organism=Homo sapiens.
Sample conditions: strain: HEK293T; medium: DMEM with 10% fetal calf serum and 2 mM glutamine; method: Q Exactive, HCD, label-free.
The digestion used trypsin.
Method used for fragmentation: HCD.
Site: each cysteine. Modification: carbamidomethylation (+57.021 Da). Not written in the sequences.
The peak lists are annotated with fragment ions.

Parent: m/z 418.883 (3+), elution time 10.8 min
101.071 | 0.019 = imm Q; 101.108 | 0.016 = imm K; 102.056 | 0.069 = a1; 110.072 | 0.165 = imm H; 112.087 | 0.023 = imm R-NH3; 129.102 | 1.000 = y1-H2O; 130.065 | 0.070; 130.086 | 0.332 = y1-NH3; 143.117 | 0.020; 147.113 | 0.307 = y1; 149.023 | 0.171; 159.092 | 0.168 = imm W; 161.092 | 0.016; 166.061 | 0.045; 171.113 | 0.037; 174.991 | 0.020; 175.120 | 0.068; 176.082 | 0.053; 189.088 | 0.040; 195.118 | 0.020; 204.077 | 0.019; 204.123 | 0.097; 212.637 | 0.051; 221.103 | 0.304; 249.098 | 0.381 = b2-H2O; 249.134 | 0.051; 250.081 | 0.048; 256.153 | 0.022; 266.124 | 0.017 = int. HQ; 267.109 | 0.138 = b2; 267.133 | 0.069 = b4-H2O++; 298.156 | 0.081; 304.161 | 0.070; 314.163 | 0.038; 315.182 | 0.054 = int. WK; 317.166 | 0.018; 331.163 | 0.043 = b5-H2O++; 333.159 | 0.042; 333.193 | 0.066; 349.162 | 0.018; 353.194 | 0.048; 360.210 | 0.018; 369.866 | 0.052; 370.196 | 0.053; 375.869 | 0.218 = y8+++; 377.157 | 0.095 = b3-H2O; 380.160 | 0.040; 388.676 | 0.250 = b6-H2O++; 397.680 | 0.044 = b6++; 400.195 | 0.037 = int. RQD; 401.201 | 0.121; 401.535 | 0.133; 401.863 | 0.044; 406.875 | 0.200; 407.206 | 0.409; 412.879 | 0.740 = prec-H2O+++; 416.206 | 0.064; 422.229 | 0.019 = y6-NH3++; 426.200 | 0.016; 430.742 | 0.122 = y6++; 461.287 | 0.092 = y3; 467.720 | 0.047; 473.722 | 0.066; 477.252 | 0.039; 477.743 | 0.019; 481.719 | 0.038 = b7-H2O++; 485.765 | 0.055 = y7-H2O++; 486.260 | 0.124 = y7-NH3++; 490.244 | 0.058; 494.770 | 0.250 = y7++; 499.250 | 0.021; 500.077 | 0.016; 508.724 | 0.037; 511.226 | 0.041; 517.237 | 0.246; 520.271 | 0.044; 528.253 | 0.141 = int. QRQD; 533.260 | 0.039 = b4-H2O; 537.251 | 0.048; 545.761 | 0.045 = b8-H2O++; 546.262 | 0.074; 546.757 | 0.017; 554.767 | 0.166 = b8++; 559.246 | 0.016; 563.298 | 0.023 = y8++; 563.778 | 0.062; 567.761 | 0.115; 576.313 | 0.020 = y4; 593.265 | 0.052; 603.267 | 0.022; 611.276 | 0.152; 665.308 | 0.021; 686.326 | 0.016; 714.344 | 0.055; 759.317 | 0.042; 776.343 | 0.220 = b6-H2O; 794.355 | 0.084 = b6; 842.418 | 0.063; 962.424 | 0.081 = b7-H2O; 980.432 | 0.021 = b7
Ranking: {"EHQRQDWKK": "99%"}
Mods: none
Chemical formula: C54H83N19O16
Matched intensity: 58%
Backbone bonds with an ion: 7 of 8
Source protein: Egl nine homolog 1 (EGLN1, Q9GZT9)
Location: 45-53
Measured neutral mass: 1253.627 Da